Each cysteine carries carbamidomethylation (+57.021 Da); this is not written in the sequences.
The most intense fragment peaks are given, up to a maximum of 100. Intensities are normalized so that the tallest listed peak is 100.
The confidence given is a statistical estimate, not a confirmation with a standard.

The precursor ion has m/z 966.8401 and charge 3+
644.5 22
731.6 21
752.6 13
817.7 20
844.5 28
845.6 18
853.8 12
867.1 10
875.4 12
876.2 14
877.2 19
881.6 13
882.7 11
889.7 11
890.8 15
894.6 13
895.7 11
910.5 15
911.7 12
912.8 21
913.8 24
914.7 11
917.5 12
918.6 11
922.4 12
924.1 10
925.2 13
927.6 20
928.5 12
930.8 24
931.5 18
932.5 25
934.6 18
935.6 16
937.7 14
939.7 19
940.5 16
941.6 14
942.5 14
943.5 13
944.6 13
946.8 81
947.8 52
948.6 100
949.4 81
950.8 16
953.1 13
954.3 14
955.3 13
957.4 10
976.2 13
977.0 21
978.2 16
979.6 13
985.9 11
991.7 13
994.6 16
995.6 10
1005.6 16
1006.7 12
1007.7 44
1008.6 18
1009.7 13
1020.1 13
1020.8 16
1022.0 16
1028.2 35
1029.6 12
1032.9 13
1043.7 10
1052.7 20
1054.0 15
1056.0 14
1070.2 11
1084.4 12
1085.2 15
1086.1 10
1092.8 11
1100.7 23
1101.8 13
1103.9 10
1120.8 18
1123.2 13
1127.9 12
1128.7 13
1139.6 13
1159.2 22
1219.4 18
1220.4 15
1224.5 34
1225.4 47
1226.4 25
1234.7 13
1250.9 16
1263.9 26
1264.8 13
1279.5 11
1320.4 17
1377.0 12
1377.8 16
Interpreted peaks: [(644.5, "y6"), (731.6, "y7"), (844.5, "y8"), (1007.7, "y9"), (1120.8, "y10"), (1377.8, "y12"), (1250.9, "y23²⁺"), (1279.5, "y24²⁺"), (910.5, "b11"), (1234.7, "b14"), (1028.2, "b21²⁺"), (1263.9, "b26²⁺"), (1320.4, "b27²⁺"), (946.8, "y17²⁺ or b20²⁺"), (1377.0, "b28²⁺ or y27-H2O²⁺"), (845.6, "y8 isotope"), (1008.6, "y9 isotope")]
Rank 1: GAAAAGPPTDTPQVDTAEQIYISSLALLK, probability 90%
Mods: none
Molecular formula: C128H208N32O44
Calculated mass: 2897.5022 Da
Precursor mass error: -1.3 ppm
Protein: MPN domain-containing protein (CHLRE_01g011500v5, A0A2K3E5K0)
Protein positions: 13-41
Protein's organism: Chlamydomonas reinhardtii
Precursor neutral mass: 2897.498 Da
Order not shown by the fragments: G1-A5, P7-T11, P12-V14, D15-A17, E18-Q19, S24-A26, L28-K29

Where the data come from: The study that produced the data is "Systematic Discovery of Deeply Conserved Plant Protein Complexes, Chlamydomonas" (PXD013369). The origin of the sample is Chlamydomonas reinhardtii. Recorded for this sample: run type: fraction series; strain: UTEX 2337 (cell wall-less); material: whole cells; extract: nuclear extract (CelLytic PN kit); method: size exclusion fractionation (BioSep-SEC-s4000), Orbitrap Fusion; fraction: 27. Protease: trypsin. Fragment tolerance: 0.5 m/z.